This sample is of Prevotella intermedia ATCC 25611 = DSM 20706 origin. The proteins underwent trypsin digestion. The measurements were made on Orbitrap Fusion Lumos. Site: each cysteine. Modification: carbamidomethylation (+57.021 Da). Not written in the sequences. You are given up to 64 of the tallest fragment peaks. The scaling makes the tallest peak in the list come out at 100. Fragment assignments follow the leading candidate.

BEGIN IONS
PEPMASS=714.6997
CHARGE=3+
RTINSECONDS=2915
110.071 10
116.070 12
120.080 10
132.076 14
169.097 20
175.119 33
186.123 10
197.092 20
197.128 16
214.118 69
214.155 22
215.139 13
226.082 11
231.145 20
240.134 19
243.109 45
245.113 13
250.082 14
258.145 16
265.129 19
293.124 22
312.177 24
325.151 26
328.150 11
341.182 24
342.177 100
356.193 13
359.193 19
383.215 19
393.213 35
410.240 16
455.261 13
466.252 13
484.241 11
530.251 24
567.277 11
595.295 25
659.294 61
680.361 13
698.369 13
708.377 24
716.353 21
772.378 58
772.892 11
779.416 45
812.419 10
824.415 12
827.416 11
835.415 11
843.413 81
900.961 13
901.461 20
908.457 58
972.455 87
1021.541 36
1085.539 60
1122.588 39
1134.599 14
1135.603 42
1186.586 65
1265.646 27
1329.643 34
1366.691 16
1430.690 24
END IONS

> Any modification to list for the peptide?
Yes. To be listed: methylation on E9 and oxidation on M16.

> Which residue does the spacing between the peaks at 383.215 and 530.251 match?
The match is methionine (M) with oxidation: gap 147.036, residue mass 147.035.

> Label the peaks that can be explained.
y1 +R = 175.119, y2 +H = 312.177, y3 +A = 383.215, y4 +M(ox) = 530.251, y5 +E = 659.294, y6 +I = 772.378, y7 +A = 843.413, y8 +E = 972.455, y9 +L = 1085.539, y10 +T = 1186.586, y11 +E(me) = 1329.643, y12 +T = 1430.690, y16²⁺ = 900.961, b2 +VN = 214.118, b3 +Q = 342.177, b4 +I = 455.261, y4-CH4SO = 466.252, y5-CH4SO = 595.295, y6-CH4SO = 708.377, y7-CH4SO = 779.416, y8-CH4SO = 908.457, y9-CH4SO = 1021.541, y10-CH4SO = 1122.588, y11-CH4SO = 1265.646, y12-CH4SO = 1366.691, y15-H2O²⁺ = 835.415, b2-NH3 = 197.092, b3-NH3 = 325.151, a2 = 186.123, int. LT-H2O = 197.128, int. LT = 215.139, int. IGS-H2O = 240.134, int. NQ = 243.109, int. TE(me) = 245.113, int. IGS = 258.145, int. NQI = 356.193, int. GSLT = 359.193, imm H = 110.071, y16²⁺ iso1 = 901.461

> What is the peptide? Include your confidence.
* VNQIGSLTE(me)TLEAIEM(ox)AHR (very likely)

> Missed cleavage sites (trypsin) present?
The peptide contains none.

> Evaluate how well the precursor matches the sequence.
Taking 714.7002 as the calculated m/z, the error equals -0.7 ppm.

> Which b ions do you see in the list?
b2, b3 and b4.